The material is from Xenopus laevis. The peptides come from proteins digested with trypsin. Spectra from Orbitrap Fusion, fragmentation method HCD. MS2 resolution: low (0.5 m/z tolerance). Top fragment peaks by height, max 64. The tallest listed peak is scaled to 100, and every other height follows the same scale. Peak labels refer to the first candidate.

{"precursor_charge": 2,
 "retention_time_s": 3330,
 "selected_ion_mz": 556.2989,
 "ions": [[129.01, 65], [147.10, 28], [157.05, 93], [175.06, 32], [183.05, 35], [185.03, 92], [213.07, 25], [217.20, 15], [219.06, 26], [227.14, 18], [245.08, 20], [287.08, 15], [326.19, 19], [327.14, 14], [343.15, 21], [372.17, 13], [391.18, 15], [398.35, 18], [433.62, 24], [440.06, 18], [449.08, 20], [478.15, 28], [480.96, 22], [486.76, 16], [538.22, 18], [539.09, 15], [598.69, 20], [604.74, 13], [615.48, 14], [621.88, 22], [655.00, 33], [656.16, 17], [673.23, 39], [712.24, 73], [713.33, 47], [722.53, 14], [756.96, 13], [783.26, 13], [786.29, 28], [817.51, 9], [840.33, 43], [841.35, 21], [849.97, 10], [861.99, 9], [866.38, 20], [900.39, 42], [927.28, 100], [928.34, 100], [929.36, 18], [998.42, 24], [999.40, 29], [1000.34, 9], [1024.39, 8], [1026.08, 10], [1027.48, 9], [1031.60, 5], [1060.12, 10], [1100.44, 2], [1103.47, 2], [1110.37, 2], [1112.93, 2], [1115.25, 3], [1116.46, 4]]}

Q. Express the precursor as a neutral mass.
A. The m/z less the proton mass (1.00728), all multiplied by 2, is 1110.583 Da.

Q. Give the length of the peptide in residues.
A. Its length is 11 residues.

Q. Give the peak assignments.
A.
175.06	y1
712.24	y6
783.26	y7
840.33	y8
927.28	y9
998.42	y10
185.03	b2
245.08	y2-NH3
157.05	a2
372.17	a5
538.22	b7-H2O or y4-H2O
841.35	y8 iso1

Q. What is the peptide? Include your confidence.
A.
1) LASGAGVFFSR [almost certain, 99%]

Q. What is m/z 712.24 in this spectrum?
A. The signal at m/z 712.24 corresponds to y6, namely the last 6 residues (GVFFSR), charge 1+.

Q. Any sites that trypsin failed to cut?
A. No site was missed.

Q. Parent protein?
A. Endophilin-B2 (XELAEV_18041679mg, A0A974C2Q6), residues 8 to 18; number of other genes with the same peptide: 1.